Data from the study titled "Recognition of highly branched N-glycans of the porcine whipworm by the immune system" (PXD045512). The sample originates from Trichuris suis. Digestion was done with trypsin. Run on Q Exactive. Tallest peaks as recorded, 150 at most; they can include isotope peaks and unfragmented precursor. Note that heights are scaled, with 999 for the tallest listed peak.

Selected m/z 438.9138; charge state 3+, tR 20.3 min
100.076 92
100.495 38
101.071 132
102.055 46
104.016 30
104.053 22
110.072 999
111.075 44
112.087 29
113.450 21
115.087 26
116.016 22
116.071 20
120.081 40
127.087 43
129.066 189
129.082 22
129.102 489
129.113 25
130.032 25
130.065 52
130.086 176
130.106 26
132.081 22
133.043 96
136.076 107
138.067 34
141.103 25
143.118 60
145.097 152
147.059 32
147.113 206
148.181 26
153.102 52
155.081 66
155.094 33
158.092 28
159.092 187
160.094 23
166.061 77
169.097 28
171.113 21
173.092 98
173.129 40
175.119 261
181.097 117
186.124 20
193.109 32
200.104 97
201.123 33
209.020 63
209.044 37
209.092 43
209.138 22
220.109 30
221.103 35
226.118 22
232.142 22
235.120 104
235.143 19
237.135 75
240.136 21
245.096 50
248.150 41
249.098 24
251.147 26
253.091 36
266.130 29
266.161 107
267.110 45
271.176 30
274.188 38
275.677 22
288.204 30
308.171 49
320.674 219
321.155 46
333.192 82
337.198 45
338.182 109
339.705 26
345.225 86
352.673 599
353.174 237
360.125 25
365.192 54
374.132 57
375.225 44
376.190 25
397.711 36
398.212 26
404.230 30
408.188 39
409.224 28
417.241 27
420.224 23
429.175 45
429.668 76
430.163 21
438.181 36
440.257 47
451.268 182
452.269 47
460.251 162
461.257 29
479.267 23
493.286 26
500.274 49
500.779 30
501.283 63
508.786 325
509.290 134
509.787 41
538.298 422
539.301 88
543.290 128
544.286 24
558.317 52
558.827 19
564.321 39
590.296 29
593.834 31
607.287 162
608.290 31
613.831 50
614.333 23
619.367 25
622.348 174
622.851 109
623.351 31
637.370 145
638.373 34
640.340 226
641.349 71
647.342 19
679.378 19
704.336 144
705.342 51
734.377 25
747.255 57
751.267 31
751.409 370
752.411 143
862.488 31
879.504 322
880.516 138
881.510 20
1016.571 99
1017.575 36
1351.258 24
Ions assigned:
y1 175.119
y2 338.182
y3 451.268
y4 538.298
y5 637.370
y6 751.409
y7 879.504
y8 1016.571
y8++ 508.786
y9++ 558.317
y10++ 593.834
y11++ 622.348
b2 129.066
b3 200.104
b6 564.321
y1-NH3 158.092
y2-NH3 321.155
y5-H2O 619.367
y6-NH3 734.377
y7-NH3 862.488
y8-NH3++ 500.274
y11-NH3++ 613.831
a2 101.071
int(AV-CO) 143.118
int(AV) 171.113
int(SL-CO) 173.129
int(SL) 201.123
int(VH-CO) 209.138
int(VH) 237.135
int(HK) 266.161
int(AVH) 308.171
int(GAVH) 365.192
imm. H 110.072
imm. R-NH3 112.087
imm. R 129.113
imm. Y 136.076
imm. H 13C 111.075
y3 13C 452.269
y8-NH3++ 13C 500.779
y8++ 13C 509.290
y8++ 13C2 509.787
y4 13C 539.301
y11-NH3++ 13C 614.333
y11++ 13C 622.851
y11++ 13C2 623.351
y5 13C 638.373
y6 13C 752.411
y8 13C 1017.575
Possible peptides:
* AGAVHKNVSLYR 0.99
Modified residues: none
Molecular formula: C58H95N19O16
Share of listed intensity explained: 46%
Further peaks fit a co-eluting peptide: ATPM[Oxidation]DIGR (2+, m/z 438.72): b2 173.092, y2 232.142, y3 345.225, y4 460.251, y5 607.287, y6 704.336